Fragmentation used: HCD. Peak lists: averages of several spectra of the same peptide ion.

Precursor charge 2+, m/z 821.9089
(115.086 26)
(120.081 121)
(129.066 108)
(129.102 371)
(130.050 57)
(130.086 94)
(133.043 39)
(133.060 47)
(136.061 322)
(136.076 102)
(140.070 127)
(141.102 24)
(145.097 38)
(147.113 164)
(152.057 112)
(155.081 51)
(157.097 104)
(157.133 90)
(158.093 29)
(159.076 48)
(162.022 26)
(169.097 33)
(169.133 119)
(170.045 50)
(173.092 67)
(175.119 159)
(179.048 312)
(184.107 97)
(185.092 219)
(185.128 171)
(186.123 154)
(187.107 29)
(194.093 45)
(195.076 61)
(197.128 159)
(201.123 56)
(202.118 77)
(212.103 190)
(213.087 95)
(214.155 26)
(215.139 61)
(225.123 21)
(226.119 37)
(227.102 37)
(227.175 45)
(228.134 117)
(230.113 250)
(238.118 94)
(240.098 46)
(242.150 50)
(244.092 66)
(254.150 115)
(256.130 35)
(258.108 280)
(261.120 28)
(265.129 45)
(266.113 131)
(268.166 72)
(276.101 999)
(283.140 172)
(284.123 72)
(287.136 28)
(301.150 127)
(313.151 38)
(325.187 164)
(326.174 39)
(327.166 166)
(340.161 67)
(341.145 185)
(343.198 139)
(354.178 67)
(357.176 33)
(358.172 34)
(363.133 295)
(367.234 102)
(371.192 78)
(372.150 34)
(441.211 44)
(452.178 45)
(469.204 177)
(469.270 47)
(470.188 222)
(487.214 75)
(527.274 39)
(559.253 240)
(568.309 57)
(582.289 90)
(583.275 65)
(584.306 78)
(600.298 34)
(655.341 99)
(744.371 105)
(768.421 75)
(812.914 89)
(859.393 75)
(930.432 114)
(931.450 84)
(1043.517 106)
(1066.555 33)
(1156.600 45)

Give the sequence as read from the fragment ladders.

Taking the precursor at m/z 821.9089 with its charge of 2+, we get a neutral mass of 1641.803 Da.

y ladder, read from the C-terminal end, beginning with water plus a proton (19.018):
y 179.048: +160.030 = a gap consistent with C + G
y 276.101: +97.053 = P
y 363.133: +87.032 = S
y 559.253: +196.120 = a gap consistent with P + V
y 744.371: +185.118 = a gap consistent with G + K
y 859.393: +115.022 = D
y 930.432: +71.039 = A
y 1043.517: +113.085 = L/I
y 1156.600: +113.083 = L/I
The last y ion falls 486.21 short of MH+, which corresponds to an unread stretch

The b series is read from the N-terminus and starts from a proton (1.007):
b2 230.113: +229.106 = a gap consistent with Q + T
b3 301.150: +71.037 = A
b4 358.172: +57.022 = G
b5 487.214: +129.042 = E
b6 600.298: +113.084 = L/I

So far the sequence reads [gap 229.106]AGELLAD[gap 185.118][gap 196.120]SP[gap 160.030], with masses in place of the unread parts. Read L as L or I.

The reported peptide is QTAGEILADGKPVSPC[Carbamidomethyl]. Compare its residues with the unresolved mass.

The gap of 229.106 is QT, calculated 229.106.
The gap of 185.118 is GK, calculated 185.116.
The gap of 196.120 is PV, calculated 196.121.
The gap of 160.030 is C[Carbamidomethyl], calculated 160.031.
Its calculated mass is 1641.803 Da, and the precursor gives 1641.803.

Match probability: 99%
Interpreted peaks: 129.066 is internal AG, 133.043 is imm(C(cam)), 145.097 is internal TA-CO, 155.081 is internal TA-H2O, 157.097 is internal SP-CO, 157.133 is internal LA-CO, 169.097 is internal VS-H2O, 169.133 is internal PV-CO, 173.092 is internal TA, 179.048 is y1, 185.092 is internal SP, 185.128 is internal LA, 186.123 is internal GK, 187.107 is internal VS, 197.128 is internal PV, 202.118 is a2, 212.103 is b2-H2O, 213.087 is b2-NH3, 227.175 is internal IL, 230.113 is b2, 240.098 is internal AGE-H2O, 244.092 is internal ADG, 258.108 is internal AGE, 276.101 is y2, 283.140 is b3-H2O, 284.123 is b3-NH3, 301.150 is b3, 340.161 is b4-H2O, 341.145 is b4-NH3, 357.176 is internal LADG, 358.172 is b4, 363.133 is y3, 371.192 is internal AGEI, 469.204 is b5-H2O, 470.188 is b5-NH3, 487.214 is b5, 559.253 is y5, 582.289 is b6-H2O, 583.275 is b6-NH3, 600.298 is b6, 744.371 is y7, 859.393 is y8, 930.432 is y9, 931.450 is y9 isotope, 1043.517 is y10, 1066.555 is b11-H2O, 1156.600 is y11